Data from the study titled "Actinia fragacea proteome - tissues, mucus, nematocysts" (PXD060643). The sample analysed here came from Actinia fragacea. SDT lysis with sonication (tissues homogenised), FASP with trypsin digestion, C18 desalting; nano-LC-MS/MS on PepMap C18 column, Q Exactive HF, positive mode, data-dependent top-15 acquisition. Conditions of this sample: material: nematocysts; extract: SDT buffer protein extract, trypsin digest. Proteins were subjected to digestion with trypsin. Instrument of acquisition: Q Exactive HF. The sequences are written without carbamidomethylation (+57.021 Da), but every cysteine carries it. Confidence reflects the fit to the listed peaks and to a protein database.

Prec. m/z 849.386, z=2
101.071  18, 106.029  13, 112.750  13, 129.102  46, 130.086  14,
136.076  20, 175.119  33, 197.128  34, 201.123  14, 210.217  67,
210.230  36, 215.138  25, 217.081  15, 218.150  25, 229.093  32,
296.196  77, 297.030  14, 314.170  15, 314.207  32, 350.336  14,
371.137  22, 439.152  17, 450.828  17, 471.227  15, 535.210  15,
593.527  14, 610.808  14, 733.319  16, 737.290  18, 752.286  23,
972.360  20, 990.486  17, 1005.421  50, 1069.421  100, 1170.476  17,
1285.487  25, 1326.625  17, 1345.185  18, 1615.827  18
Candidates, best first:
1. LTVVDTPGYGDGM(ox)DNK (0.90)
PTMs: oxidation on M13 | Matched intensity: 55% | Bonds covered: 7 of 15 | Measured neutral mass: 1696.757 Da | Order not fixed by the main ion series: L1-T2, G8-Y9, G10-K16
Marked peaks: 752.29: y7 | 972.36: y9 | 1069.42: y10 | 535.21: y10++ | 1170.48: y11 | 1285.49: y12 | 215.14: b2 | 314.21: b3 | 129.10: y1-H2O | 130.09: y1-NH3 | 1005.42: y10-CH4SO | 733.32: y14-H2O++ | 197.13: b2-H2O | 296.20: b3-H2O | 201.12: int. TV | 217.08: int. DT | 314.17: int. VVD | 136.08: Imm-Y